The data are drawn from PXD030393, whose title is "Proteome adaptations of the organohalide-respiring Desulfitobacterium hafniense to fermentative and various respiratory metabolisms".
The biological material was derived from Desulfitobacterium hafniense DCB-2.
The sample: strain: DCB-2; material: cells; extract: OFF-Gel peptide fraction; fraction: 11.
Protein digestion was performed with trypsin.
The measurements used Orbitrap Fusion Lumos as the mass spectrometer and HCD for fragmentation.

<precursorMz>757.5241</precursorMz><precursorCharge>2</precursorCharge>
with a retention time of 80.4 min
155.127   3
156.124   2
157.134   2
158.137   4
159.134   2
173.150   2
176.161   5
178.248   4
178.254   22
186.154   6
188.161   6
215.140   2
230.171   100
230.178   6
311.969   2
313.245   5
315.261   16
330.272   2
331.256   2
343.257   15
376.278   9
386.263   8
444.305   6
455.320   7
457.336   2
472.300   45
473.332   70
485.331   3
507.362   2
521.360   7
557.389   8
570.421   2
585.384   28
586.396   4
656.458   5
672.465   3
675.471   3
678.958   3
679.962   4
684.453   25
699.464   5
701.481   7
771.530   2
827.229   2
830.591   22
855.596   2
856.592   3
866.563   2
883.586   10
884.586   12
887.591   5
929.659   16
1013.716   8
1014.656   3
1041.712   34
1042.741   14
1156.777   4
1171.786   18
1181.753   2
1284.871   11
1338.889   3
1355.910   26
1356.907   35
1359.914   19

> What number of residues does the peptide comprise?
7 residues.

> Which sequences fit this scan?
[+229.1629]-IEIVK[+229.1629]PK[+229.1629]
Certainty: secure, 99%

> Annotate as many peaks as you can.
376.28 [y1 +K[+229.1629]], 473.33 [y2 +P], 830.59 [y3 +K[+229.1629]], 929.66 [y4 +V], 1042.74 [y5 +I], 1171.79 [y6 +E], 586.40 [y6^2+], 343.26 [b1 +[+229.1629]-I], 472.30 [b2 +E], 585.38 [b3 +I], 684.45 [b4 +V], 1041.71 [b5 +K[+229.1629]], 521.36 [b5^2+], 455.32 [y2-18], 315.26 [a1], 444.31 [a2], 557.39 [a3], 656.46 [a4], 1013.72 [a5], 457.34 [int. VK[+229.1629]], 570.42 [int. IVK[+229.1629]], 699.46 [int. EIVK[+229.1629]], 230.17 [cleaved tag]